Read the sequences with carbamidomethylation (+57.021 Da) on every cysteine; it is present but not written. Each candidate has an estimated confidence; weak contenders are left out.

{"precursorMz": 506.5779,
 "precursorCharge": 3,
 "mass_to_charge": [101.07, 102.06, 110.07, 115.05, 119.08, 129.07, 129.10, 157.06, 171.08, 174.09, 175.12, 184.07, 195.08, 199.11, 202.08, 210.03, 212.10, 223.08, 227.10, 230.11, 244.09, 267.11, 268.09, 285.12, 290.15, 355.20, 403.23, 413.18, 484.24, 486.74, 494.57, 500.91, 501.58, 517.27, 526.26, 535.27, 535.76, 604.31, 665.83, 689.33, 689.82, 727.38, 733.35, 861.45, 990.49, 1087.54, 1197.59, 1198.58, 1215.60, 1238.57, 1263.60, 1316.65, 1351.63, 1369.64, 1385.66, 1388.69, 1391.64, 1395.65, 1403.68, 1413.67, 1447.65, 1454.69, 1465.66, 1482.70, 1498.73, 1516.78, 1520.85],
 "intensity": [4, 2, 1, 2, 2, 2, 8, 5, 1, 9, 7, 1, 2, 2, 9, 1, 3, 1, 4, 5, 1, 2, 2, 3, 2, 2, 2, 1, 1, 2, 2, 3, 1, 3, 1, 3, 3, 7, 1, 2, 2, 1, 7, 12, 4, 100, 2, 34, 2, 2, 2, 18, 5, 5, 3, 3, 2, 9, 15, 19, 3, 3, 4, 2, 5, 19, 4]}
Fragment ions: 175.12 is y_1 +R, 290.15 is y_2 +D, 403.23 is y_3 +L, 517.27 is y_4 +N, 604.31 is y_5 +S, 733.35 is y_6 +E, 861.45 is y_7 +K, 990.49 is y_8 +E, 1087.54 is y_9 +P, 1215.60 is y_10 +Q, 1316.65 is y_11 +T, 1403.68 is y_12 +S, 202.08 is b_2 +NS, 486.74 is y_8-H2O++, 535.27 is y_9-H2O++, 535.76 is y_9-NH3++, 1197.59 is y_10-H2O, 1198.58 is y_10-NH3, 1385.66 is y_12-H2O, 184.07 is b_2-H2O, 285.12 is b_3-H2O, 413.18 is b_4-H2O, 174.09 is a_2, 199.11 is int(PE-CO), 212.10 is int(TQ-H2O), 227.10 is int(PE), 230.11 is int(TQ), 355.20 is int(PEK), 484.24 is int(PEKE), 101.07 is Imm-Q, 102.06 is Imm-E
Peptide call: NSTQPEKESNLDR
Posterior probability: 0.99
Runners-up: none
Mods: none
Calculated monoisotopic mass: 1516.7118 Da
Error: +0.1 ppm
Bonds covered: 12 of 12
Source protein: E3 ubiquitin-protein ligase RBBP6 (RBBP6, Q7Z6E9)

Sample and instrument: The sample derives from Homo sapiens. Sample details: strain: HCT116; material: cells; treatment: DSP crosslinking; extract: immunoprecipitation, on-bead tryptic digest. Proteolysis: trypsin. Data were collected on Q Exactive Plus. Fragment m/z values are singly charged equivalents where a charge could be assigned, and as recorded otherwise.